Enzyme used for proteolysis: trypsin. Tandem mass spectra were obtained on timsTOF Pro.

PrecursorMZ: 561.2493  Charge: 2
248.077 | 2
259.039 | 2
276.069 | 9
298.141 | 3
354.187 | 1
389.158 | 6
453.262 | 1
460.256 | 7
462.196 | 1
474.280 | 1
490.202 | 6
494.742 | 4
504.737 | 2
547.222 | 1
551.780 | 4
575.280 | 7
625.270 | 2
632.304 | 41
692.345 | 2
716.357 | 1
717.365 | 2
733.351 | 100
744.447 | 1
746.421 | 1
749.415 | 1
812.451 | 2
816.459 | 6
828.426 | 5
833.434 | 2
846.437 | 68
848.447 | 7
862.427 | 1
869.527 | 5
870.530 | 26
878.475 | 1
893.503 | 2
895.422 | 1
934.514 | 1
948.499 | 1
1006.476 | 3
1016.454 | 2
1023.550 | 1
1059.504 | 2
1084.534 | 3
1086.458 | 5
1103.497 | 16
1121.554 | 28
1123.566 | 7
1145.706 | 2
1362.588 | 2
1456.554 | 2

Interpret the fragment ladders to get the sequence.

For precursor m/z 561.2493 and charge 2+: neutral mass 1120.484 Da.

Here is the y series, read from the C-terminus and starting from water plus a proton (19.018):
y(n) 460.256: +441.238 = an unassigned stretch
y(n) 575.280: +115.024 = D
y(n) 632.304: +57.024 = G
y(n) 733.351: +101.047 = T
y(n) 846.437: +113.086 = L/I
y(n) 1006.476: +160.039 = C(+57.02)
Taking the last y ion from MH+ leaves 115.02 = D

b series, N-terminal residue first, counted from a proton (1.007):
b2 276.069: +275.062 = possibly C(+57.02) + D (order not shown)
b3 389.158: +113.089 = L/I
b4 490.202: +101.044 = T
b5 547.222: +57.020 = G

Putting the steps together: DC[Carbamidomethyl]LTGD<441.238>. This is not a full sequence. Any L could be I.

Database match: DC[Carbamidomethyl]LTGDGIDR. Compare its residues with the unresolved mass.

GIDR accounts for the 441.238 gap (calc. 441.234).
The peptide's calculated mass is 1120.482 Da.

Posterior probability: 0.99
Labelled peaks: 460.256 y4, 575.280 y5, 632.304 y6, 733.351 y7, 846.437 y8, 1006.476 y9, 276.069 b2, 389.158 b3, 490.202 b4, 547.222 b5, 828.426 y8-H2O, 494.742 y9-H2O^2